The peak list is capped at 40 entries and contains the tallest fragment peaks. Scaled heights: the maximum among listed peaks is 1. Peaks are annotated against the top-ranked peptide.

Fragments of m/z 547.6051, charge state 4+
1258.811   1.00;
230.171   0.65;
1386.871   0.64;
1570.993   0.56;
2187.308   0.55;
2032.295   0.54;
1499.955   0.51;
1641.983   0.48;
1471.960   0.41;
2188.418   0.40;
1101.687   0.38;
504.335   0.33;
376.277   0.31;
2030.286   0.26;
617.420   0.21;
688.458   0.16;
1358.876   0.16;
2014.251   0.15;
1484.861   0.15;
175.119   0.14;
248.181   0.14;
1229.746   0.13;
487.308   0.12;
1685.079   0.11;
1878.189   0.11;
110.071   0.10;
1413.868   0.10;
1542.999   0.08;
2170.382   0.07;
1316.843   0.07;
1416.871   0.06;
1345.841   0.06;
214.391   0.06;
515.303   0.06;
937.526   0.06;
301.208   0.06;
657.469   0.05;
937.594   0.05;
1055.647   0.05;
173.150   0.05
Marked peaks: 230.17: whole tag, 301.21: b1, 376.28: y1, 487.31: y2-NH3, 504.34: y2, 617.42: y3, 688.46: y4, 1258.81: b5, 1358.88: a6, 1386.87: b6, 1471.96: a7, 1499.96: b7, 1543.00: a8, 1570.99: b8
Proposed peptide: [TMT6plex]-AK[TMT6plex]QK[TMT6plex]DQLAIQK[TMT6plex] (0.99)
Modified residues: a TMT 6/10/11-plex tag on the N-terminus, a TMT 6/10/11-plex tag on K2, a TMT 6/10/11-plex tag on K4 and a TMT 6/10/11-plex tag on K11
Calculated monoisotopic mass: 2186.3922 Da
Cleavages seen: 7 of 10
From protein: GRIP and coiled-coil domain-containing protein 1 (GCC1, Q96CN9)
Protein positions: 383-393
Neutral mass: 2186.391 Da
Order taken from the database: K2-D5

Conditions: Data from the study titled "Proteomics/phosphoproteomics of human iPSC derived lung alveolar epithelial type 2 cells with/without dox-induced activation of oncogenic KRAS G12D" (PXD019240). Taxonomy: Homo sapiens. Recorded for this sample: strain: iPSC line with NKX2-1 GFP and SFTPC tdTomato reporters; material: iPSC-derived alveolar epithelial type 2 cells; genotype: doxycycline-inducible KRAS G12D in AAVS1; extract: whole proteome; tmt mix: doxycycline vs vehicle. Proteolysis was carried out with trypsin. Spectra were acquired on Q Exactive HF-X. Note that fragments of known charge are reported as if singly charged.